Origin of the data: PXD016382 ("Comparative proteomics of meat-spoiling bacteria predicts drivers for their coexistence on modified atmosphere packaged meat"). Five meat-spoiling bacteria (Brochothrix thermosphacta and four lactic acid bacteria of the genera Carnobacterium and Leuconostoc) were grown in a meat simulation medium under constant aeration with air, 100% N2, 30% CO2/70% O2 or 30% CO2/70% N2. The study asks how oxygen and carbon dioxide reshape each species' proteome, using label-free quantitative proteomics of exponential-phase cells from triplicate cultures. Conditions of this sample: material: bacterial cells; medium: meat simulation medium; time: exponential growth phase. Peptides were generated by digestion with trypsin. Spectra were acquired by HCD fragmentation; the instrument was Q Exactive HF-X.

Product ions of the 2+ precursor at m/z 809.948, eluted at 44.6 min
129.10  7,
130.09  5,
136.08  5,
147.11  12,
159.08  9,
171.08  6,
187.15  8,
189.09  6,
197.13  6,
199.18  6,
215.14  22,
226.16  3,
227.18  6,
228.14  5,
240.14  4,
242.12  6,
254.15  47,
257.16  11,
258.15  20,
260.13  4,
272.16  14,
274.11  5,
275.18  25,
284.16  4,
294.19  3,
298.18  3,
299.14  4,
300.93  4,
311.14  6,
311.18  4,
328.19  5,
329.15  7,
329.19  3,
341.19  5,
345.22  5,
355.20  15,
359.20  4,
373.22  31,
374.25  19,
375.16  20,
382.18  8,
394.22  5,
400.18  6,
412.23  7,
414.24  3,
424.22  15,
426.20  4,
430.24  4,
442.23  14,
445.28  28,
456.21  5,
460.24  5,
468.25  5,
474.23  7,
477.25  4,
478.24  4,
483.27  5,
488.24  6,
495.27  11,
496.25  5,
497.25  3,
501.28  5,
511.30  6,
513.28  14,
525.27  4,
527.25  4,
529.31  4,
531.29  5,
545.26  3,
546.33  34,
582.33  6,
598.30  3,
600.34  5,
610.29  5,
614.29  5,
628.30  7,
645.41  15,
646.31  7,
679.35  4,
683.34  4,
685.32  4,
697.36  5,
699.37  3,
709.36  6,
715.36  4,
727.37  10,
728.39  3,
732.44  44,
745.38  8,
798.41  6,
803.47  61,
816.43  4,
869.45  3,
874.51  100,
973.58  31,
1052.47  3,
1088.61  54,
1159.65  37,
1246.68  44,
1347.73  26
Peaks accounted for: 129.10 y1-H2O | 130.09 y1-NH3 | 147.11 y1 | 159.08 b2 | 171.08 TS-H2O internal | 187.15 TI-CO internal | 189.09 TS internal | 197.13 TI-H2O internal | 215.14 TI internal | 228.14 VQ internal | 242.12 TSA-H2O internal | 254.15 b3-H2O | 257.16 y2-H2O | 258.15 y2-NH3 | 260.13 TSA internal | 272.16 b3 | 274.11 SAD internal | 275.18 y2 | 329.19 VAAS internal | 345.22 a4 | 355.20 b4-H2O | 359.20 ASVT internal | 373.22 b4 | 374.25 y3 | 375.16 TSAD internal | 442.23 b5-H2O | 445.28 y4 | 460.24 b5 | 513.28 b6-H2O | 529.31 y5-NH3 | 531.29 b6 | 546.33 y5 | 628.30 b7-H2O | 645.41 y6 | 727.37 b8-H2O | 732.44 y7 | 745.38 b8 | 798.41 b9-H2O | 803.47 y8 | 816.43 b9 | 869.45 b10-H2O | 874.51 y9 | 973.58 y10 | 1088.61 y11 | 1159.65 y12 | 1246.68 y13 | 1347.73 y14
Putative peptide: GTITSADVAASVTAVQK [near certain]
Modified residues: none
Theoretical neutral mass: 1617.8574 Da
Explained intensity: 76%
Source protein: Alanine--tRNA ligase (alaS, A0A1D2KAI1)
Taxon: Brochothrix thermosphacta
Neutral mass: 1617.881 Da
Order not fixed by the main ion series: G1-T2